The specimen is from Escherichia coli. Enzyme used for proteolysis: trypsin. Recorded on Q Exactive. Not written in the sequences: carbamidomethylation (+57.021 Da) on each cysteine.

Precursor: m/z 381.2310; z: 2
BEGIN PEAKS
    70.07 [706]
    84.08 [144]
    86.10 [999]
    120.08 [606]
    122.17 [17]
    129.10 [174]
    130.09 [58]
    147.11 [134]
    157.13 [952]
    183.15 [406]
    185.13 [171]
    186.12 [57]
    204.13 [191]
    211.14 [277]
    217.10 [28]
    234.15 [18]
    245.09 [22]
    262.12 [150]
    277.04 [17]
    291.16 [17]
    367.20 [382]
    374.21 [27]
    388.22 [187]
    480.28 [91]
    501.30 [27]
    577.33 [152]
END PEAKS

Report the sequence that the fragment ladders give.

Converting the precursor at m/z 381.2310 (2+) to neutral mass gives 760.447 Da.

y series (read from the C-terminus; start 19.018, water plus a proton):
y1 147.11: +128.09 = K
y2 204.13: +57.02 = G
y3 367.20: +163.07 = Y
y4 480.28: +113.08 = L/I
y5 577.33: +97.05 = P
Going from the last y ion to the whole peptide (MH+): 184.12 = possibly A + L/I (order not shown)

What the steps support is [184.12]PLYGK; they leave the rest open. L stands for leucine or isoleucine, which have the same mass.

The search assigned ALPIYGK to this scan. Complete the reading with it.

The gap of 184.12 is AL, calculated 184.121.
The whole peptide comes to 760.448 Da, against 760.447 measured.

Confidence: confident
Peaks accounted for: imm. P at 70.07, imm. K-NH3 at 84.08, imm. L/I at 86.10, y1-H2O+ at 129.10, y1-NH3+ at 130.09, y1+ at 147.11, a2+ at 157.13, internal-LP-CO at 183.15, b2+ at 185.13, y2-H2O+ at 186.12, y2+ at 204.13, internal-LP at 211.14, y3+ at 367.20, internal-PIY at 374.21, y4+ at 480.28, y5+ at 577.33